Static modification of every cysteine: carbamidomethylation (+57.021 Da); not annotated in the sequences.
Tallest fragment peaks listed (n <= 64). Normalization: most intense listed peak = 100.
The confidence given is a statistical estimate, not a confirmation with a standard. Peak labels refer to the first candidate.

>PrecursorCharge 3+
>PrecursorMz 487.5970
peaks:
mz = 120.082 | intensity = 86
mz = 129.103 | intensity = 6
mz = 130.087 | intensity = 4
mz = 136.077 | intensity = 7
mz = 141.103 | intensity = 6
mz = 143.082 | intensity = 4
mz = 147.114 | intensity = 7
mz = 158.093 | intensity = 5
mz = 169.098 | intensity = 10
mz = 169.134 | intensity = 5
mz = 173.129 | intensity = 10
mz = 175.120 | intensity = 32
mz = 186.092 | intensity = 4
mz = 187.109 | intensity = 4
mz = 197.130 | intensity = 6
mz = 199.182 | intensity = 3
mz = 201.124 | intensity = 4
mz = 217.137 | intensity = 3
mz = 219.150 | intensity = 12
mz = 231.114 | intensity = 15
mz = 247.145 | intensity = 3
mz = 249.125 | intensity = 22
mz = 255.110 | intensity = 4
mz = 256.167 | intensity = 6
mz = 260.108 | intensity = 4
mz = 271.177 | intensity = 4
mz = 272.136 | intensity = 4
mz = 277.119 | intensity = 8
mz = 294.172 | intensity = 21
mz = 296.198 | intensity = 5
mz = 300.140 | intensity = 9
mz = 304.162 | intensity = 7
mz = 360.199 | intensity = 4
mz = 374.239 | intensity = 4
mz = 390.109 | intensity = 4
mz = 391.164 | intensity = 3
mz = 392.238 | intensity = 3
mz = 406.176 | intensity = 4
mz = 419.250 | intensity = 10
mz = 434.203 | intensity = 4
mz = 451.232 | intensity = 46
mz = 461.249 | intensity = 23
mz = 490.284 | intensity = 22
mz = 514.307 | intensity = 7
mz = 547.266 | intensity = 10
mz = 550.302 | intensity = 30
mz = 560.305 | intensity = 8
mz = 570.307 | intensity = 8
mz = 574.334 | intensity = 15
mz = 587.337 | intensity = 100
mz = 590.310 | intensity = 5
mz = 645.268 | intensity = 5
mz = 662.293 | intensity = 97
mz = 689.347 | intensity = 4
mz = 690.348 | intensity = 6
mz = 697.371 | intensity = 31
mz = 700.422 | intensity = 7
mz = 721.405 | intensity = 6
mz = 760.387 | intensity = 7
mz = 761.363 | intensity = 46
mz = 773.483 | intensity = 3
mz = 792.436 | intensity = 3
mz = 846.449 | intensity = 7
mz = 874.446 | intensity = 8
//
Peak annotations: 175.120 -> y1+ +R; 419.250 -> y3+ +MI; 490.284 -> y4+ +A; 587.337 -> y5+ +P; 294.172 -> y5++; 700.422 -> y6+ +L; 272.136 -> b2+ +DR; 547.266 -> b4+ +FQ; 662.293 -> b5+ +D; 761.363 -> b6+ +V; 874.446 -> b7+ +L; 158.093 -> y1-NH3+; 271.177 -> y2-NH3+; 570.307 -> y5-NH3+; 255.110 -> b2-NH3+; 645.268 -> b5-NH3+; 846.449 -> a7+; 141.103 -> internal PA-CO; 169.098 -> internal PA; 300.140 -> internal PAM; 391.164 -> internal FQD; 120.082 -> immonium F
Leading candidate: DRFQDVLPAMIR, 99%
Modifications: none
Elemental formula: C64H105N19O18S
Theoretical neutral mass: 1459.7606 Da
Error: +5.9 ppm
Intensity explained: 58%
Bond coverage: 8 of 11
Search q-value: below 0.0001
Precursor neutral mass: 1459.769 Da

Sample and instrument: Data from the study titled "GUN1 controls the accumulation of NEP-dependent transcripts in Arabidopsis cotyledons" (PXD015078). The analysed material came from Arabidopsis thaliana. Conditions of this sample: strain: Col-0; genotype: wild type; material: seedlings (cotyledons); treatment: lincomycin; time: 6 days after sowing; extract: soluble protein fraction. Peptides were produced with trypsin as the protease. The mass spectrometer used for acquisition was Q Exactive.